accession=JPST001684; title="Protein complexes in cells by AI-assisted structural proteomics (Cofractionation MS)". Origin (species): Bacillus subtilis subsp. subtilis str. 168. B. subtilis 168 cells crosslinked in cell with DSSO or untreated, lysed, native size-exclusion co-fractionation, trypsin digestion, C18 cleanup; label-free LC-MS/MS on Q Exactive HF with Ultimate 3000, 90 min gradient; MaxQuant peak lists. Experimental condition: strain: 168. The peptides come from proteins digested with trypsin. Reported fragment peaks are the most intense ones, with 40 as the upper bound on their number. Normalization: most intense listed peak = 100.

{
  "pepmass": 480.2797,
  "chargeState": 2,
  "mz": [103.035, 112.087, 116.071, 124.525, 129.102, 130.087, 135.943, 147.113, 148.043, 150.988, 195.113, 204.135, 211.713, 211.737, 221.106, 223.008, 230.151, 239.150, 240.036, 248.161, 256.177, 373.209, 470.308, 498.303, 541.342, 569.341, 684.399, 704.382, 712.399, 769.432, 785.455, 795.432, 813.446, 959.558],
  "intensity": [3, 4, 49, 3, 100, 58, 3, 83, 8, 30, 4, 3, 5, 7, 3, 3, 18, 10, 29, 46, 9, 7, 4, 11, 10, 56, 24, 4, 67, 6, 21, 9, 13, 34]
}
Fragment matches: y1 +K (147.113) | y2 +T (248.161) | y6 (704.382) | b2 +VR (256.177) | b4 +EI (498.303) | b5 +A (569.341) | b6 +E(me) (712.399) | b7 +T (813.446) | y1-H2O (129.102) | y1-NH3 (130.087) | y2-H2O (230.151) | y3-H2O (373.209) | b2-NH3 (239.150) | b7-H2O (795.432) | a4 (470.308) | a5 (541.342) | a6 (684.399) | a7 (785.455) | precursor (959.558) | imm(R-NH3) (112.087)
Match: VREIAE(me)TK, probability 90%
Mods: methylation on E6
Molecular formula: C41H74N12O14
Theoretical neutral mass: 958.5447 Da
Precursor mass error: +0.1 ppm
Bonds covered: 5 of 7
Source protein: Large ribosomal subunit protein uL11 (rplK, Q06796)
Observed mass: 958.545 Da